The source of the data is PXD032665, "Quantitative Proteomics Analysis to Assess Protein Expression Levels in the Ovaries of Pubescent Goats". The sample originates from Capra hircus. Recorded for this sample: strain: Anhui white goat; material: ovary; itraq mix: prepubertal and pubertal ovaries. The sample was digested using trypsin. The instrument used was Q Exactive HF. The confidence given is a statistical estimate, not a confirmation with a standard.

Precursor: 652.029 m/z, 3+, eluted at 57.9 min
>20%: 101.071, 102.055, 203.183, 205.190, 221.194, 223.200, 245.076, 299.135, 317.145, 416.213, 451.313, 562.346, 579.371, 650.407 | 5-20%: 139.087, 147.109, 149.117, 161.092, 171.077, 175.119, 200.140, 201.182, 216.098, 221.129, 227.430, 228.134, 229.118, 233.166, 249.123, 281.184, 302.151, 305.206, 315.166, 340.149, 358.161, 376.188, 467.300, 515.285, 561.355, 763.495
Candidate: TSQVVATFLDELAQK[+304.2054] (prob. 99%)
PTMs: an iTRAQ 8-plex tag on K15 | Elemental formula: C80[13C]7H144N21[15N]O28 | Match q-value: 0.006 | Observed mass: 1953.065 Da | Order not shown by the fragments: T1-Q3, A6-E11
Labelled peaks: 451.313 [y1+], 579.371 [y2+], 650.407 [y3+], 763.495 [y4+], 317.145 [b3+], 416.213 [b4+], 515.285 [b5+], 562.346 [y2-NH3+], 171.077 [b2-H2O+], 299.135 [b3-H2O+], 161.092 [a2+], 315.166 [internal SQV], 340.149 [internal LDE-H2O], 358.161 [internal LDE], 376.188 [internal FLD], 101.071 [immonium Q], 102.055 [immonium E]